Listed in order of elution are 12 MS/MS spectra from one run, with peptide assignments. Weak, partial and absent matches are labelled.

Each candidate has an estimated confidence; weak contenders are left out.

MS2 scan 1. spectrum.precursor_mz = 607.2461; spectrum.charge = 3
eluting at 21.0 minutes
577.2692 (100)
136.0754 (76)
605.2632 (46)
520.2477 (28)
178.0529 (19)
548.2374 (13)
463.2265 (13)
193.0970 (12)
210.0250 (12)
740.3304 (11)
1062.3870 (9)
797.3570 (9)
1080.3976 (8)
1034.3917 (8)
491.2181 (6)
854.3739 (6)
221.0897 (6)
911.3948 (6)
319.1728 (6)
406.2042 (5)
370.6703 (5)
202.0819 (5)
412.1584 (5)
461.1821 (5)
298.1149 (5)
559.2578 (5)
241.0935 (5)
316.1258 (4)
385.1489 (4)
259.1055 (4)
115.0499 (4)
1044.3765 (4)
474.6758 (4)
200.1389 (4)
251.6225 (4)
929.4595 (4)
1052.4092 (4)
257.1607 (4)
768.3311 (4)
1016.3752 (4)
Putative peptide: none found

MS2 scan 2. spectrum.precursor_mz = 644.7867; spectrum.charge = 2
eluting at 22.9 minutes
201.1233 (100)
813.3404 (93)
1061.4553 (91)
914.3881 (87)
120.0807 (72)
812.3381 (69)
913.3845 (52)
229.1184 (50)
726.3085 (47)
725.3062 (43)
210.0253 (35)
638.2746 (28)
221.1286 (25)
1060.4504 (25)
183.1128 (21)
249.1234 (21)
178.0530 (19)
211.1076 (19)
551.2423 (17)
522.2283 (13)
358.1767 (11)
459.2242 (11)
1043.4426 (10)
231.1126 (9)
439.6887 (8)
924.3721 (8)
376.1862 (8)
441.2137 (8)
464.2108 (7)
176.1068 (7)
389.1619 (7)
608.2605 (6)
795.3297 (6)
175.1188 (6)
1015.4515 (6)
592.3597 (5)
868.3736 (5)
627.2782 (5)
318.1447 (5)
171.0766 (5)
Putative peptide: EVFTSSSSS[+27.9949]SSR
ID confidence: very low
Runners-up: EVFTSSSSSS[+27.9949]SR, very low; EVFTSSSSSSS[+27.9949]R, very low
Identified fragments (best match):
* 120.0807 = imm. F
* 175.1188 = y1
* 201.1233 = a2
* 211.1076 = b2-H2O
* 221.1286 = int. FT-CO
* 229.1184 = b2
* 231.1126 = int. FT-H2O
* 249.1234 = int. FT
* 358.1767 = b3-H2O
* 376.1862 = b3
* 459.2242 = b4-H2O
* 464.2108 = y4
* 551.2423 = y5
* 638.2746 = y6
* 725.3062 = y7
* 812.3381 = y8
* 913.3845 = y9
* 1060.4504 = y10

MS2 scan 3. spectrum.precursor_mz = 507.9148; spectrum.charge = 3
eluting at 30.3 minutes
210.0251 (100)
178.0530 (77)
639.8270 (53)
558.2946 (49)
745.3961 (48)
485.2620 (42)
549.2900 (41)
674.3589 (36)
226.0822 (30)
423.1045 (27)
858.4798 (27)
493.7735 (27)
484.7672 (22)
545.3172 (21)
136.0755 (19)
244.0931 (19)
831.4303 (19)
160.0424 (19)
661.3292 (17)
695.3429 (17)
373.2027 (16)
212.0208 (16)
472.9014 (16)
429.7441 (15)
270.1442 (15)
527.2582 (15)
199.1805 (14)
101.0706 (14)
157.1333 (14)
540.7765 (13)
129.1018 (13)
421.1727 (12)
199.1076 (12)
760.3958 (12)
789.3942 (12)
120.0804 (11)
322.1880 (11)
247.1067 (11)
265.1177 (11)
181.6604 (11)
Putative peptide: [+27.9949]-SQYEQLAEQNRK
ID confidence: medium
Runners-up: S[+27.9949]QYEQLAEQNRK, very low
Identified fragments (best match):
* 101.0706 = imm. Q
* 129.1018 = y1-H2O
* 136.0755 = imm. Y
* 226.0822 = b2-H2O
* 244.0931 = b2
* 373.2027 = y6++
* 421.1727 = int. QYE
* 429.7441 = y7++
* 484.7672 = y8-H2O++
* 485.2620 = y8-NH3++
* 493.7735 = y8++
* 545.3172 = y4
* 549.2900 = y9-H2O++
* 558.2946 = y9++
* 639.8270 = y10++
* 674.3589 = y5
* 695.3429 = y11-NH3++
* 745.3961 = y6
* 858.4798 = y7

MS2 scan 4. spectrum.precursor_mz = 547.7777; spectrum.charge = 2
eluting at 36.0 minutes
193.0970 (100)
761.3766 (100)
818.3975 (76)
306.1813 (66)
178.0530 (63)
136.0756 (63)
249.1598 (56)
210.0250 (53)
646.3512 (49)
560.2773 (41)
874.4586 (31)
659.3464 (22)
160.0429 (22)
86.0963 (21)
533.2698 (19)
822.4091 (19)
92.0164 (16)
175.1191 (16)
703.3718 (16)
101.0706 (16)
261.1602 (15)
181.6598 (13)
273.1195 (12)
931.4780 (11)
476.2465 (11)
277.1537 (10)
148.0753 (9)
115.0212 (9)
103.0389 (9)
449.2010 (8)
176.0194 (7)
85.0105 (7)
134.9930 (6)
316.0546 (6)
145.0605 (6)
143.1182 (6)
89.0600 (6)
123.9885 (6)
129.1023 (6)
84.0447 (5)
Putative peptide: YLDGLTAE[+57.0215]R
ID confidence: low
Runners-up: YLD[+57.0215]GLTAER, very low
Identified fragments (best match):
* 86.0963 = imm. L/I
* 136.0756 = imm. Y
* 175.1191 = y1
* 249.1598 = a2
* 277.1537 = b2
* 449.2010 = b4
* 533.2698 = y4
* 646.3512 = y5
* 703.3718 = y6
* 818.3975 = y7
* 931.4780 = y8

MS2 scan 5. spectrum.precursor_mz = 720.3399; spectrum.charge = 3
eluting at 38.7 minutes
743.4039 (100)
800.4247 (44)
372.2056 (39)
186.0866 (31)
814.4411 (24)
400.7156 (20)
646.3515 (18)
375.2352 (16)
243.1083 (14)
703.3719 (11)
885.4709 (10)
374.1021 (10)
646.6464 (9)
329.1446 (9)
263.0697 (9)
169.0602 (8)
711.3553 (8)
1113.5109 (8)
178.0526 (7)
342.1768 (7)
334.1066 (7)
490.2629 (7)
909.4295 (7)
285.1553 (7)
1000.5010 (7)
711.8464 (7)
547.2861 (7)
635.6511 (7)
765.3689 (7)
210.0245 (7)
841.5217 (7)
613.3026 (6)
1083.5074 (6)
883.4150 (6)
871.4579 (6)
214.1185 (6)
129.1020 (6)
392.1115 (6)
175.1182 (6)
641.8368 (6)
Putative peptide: GQVGGD[+57.0215]VNVEM[+15.9949]DAAPGVDLSR
ID confidence: very low
Runners-up: GQVGGDVNVE[+57.0215]M[+15.9949]DAAPGVDLSR, very low; [+57.0215]-GQVGGDVNVEM[+15.9949]DAAPGVDLSR, very low
Identified fragments (best match):
* 169.0602 = b2-NH3
* 175.1182 = y1
* 186.0866 = b2
* 214.1185 = int. VN
* 263.0697 = int. M[+15.9949]D
* 285.1553 = b3
* 329.1446 = int. GD[+57.0215]V
* 334.1066 = int. M[+15.9949]DA
* 342.1768 = b4
* 372.2056 = y7++
* 374.1021 = int. EM[+15.9949]D-H2O
* 375.2352 = y3
* 392.1115 = int. EM[+15.9949]D
* 490.2629 = y4
* 646.3515 = y6
* 743.4039 = y7
* 814.4411 = y8
* 883.4150 = b9
* 885.4709 = y9
* 909.4295 = y17++
* 1000.5010 = y10

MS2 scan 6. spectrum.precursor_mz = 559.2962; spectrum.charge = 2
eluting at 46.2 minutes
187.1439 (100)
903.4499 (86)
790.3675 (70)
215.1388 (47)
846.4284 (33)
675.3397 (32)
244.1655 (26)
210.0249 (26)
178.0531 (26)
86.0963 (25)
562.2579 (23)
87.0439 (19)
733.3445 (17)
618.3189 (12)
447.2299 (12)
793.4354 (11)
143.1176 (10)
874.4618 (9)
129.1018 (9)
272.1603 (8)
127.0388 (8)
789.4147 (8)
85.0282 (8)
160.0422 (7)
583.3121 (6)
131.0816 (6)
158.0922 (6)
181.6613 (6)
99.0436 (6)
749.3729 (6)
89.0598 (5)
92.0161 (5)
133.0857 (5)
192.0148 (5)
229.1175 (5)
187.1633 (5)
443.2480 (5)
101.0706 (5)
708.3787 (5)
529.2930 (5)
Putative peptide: TLLDID[+57.0215]NTR
ID confidence: very low
Identified fragments:
* 86.0963 = imm. L/I
* 158.0922 = y1-NH3
* 187.1439 = a2
* 215.1388 = b2
* 229.1175 = int. LD
* 443.2480 = b4
* 562.2579 = y4
* 675.3397 = y5
* 790.3675 = y6
* 903.4499 = y7

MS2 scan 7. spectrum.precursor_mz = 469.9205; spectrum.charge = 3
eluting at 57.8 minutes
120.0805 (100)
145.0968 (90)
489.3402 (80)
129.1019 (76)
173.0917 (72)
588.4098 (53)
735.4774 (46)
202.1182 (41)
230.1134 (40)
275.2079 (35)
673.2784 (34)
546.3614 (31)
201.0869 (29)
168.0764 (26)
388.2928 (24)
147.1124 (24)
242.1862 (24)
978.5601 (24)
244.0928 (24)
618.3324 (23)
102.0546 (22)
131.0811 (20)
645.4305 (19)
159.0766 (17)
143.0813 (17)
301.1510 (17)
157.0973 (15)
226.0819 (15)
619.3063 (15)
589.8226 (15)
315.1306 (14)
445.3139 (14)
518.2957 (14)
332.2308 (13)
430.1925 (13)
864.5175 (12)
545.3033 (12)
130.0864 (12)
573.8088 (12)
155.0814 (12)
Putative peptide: [+57.0215]-TAAENEFVTLKK
ID confidence: medium
Identified fragments:
* 102.0546 = imm. E
* 120.0805 = imm. F
* 129.1019 = y1-H2O
* 130.0864 = y1-NH3
* 131.0811 = a1
* 143.0813 = int. AA
* 147.1124 = y1
* 159.0766 = b1
* 173.0917 = int. AE-CO
* 201.0869 = int. AE
* 202.1182 = a2
* 226.0819 = int. EN-H2O
* 230.1134 = b2
* 242.1862 = int. LK
* 244.0928 = int. EN
* 275.2079 = y2
* 301.1510 = b3
* 315.1306 = int. AEN
* 388.2928 = y3
* 430.1925 = b4
* 489.3402 = y4
* 545.3033 = y9-H2O++
* 588.4098 = y5
* 589.8226 = y10++
* 673.2784 = b6
* 735.4774 = y6
* 864.5175 = y7
* 978.5601 = y8

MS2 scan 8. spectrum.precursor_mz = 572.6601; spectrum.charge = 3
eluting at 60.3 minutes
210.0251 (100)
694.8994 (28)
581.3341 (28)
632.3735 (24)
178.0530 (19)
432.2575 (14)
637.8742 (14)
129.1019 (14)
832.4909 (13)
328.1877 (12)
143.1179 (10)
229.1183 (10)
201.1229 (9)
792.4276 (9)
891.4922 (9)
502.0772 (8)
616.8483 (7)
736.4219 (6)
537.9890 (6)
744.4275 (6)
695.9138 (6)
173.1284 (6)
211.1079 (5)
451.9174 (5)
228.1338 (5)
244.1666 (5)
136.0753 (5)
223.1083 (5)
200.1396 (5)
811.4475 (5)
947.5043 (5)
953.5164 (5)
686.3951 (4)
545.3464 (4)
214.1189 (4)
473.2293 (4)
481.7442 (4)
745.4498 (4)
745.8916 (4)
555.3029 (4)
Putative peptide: [+27.9949]-SLVNLGGSKSISISVAR
ID confidence: medium
Runners-up: S[+27.9949]LVNLGGSKSISISVAR, very low
Identified fragments (best match):
* 200.1396 = int. NL-CO
* 201.1229 = a2
* 211.1079 = b2-H2O
* 214.1189 = int. VN
* 228.1338 = int. NL
* 229.1183 = b2
* 328.1877 = b3
* 432.2575 = y4
* 545.3464 = y5
* 581.3341 = y12++
* 632.3735 = y6
* 637.8742 = y13++
* 694.8994 = y14++
* 744.4275 = y15++
* 745.4498 = y7
* 832.4909 = y8
* 953.5164 = b10-H2O

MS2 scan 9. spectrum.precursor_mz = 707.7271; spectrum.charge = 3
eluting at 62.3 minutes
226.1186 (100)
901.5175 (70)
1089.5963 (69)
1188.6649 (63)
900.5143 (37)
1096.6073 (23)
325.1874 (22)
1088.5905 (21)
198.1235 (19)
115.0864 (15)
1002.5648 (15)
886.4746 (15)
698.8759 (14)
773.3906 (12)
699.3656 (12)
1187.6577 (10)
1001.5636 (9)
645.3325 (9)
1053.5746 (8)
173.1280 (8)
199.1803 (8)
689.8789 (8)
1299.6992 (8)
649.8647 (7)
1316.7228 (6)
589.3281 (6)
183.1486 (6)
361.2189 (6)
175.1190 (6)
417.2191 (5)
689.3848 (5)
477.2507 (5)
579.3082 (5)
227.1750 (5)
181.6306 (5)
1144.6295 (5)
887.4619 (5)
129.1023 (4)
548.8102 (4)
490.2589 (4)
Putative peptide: no reliable match

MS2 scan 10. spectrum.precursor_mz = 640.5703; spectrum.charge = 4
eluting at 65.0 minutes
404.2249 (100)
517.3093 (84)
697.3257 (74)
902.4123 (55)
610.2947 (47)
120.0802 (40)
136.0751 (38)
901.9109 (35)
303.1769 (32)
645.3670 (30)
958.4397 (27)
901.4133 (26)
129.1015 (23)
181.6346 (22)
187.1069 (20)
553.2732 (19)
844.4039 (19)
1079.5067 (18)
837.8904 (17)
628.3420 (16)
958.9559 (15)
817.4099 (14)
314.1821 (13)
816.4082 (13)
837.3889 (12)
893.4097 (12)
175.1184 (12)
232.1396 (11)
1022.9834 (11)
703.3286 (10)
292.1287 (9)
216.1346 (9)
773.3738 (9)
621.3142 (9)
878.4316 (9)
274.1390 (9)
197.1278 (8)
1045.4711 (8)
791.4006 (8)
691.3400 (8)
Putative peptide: SKAEAESLYQSK[+58.0055]YEELQITAGR
ID confidence: very low
Identified fragments:
* 136.0751 = imm. Y
* 175.1184 = y1
* 216.1346 = b2
* 232.1396 = y2
* 274.1390 = int. SK[+58.0055]
* 292.1287 = int. YQ
* 303.1769 = y3
* 314.1821 = y6-H2O++
* 404.2249 = y4
* 517.3093 = y5
* 628.3420 = y6-NH3
* 645.3670 = y6
* 703.3286 = b7
* 816.4082 = b8
* 901.4133 = b15++
* 901.9109 = b15++ isotope
* 902.4123 = b15++ 2nd isotope

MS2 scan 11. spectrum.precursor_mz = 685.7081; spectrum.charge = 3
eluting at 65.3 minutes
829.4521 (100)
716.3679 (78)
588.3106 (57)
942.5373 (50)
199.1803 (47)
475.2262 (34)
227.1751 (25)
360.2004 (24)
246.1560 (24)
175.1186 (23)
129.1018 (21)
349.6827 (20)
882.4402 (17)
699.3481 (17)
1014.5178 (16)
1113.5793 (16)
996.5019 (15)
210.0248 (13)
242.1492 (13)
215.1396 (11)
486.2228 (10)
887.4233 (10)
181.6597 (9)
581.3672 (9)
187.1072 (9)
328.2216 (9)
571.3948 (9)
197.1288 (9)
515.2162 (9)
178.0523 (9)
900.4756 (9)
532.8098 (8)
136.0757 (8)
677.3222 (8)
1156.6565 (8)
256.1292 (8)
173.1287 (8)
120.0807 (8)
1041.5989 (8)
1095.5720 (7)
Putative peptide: ILTATVDN[+0.9840]ANVLLQIDNAR
ID confidence: medium
Runners-up: ILTATVDNAN[+0.9840]VLLQIDNAR, very low
Identified fragments (best match):
* 175.1186 = y1
* 197.1288 = int. LT-H2O
* 199.1803 = a2
* 215.1396 = int. LT
* 227.1751 = b2
* 242.1492 = int. LQ
* 246.1560 = y2
* 328.2216 = b3
* 349.6827 = y6-H2O++
* 360.2004 = y3
* 475.2262 = y4
* 581.3672 = b6-H2O
* 588.3106 = y5
* 699.3481 = y6-NH3
* 716.3679 = y6
* 829.4521 = y7
* 900.4756 = b9
* 942.5373 = y8
* 996.5019 = b10-H2O
* 1014.5178 = b10
* 1041.5989 = y9
* 1095.5720 = b11-H2O
* 1113.5793 = b11

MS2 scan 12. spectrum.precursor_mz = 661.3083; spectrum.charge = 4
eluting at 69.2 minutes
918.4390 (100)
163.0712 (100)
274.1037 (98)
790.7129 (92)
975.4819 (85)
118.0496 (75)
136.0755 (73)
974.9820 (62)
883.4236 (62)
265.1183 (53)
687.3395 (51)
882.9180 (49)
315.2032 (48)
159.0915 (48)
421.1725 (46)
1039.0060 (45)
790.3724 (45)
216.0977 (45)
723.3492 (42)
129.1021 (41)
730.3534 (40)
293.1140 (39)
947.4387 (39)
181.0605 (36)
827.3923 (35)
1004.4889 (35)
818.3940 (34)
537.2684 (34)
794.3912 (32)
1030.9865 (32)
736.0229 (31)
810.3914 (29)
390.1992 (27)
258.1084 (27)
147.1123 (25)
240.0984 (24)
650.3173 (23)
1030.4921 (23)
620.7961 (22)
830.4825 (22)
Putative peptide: none found

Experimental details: Organism of origin: Mus musculus. The digestion used trypsin. Spectra were recorded on Orbitrap Eclipse using HCD fragmentation.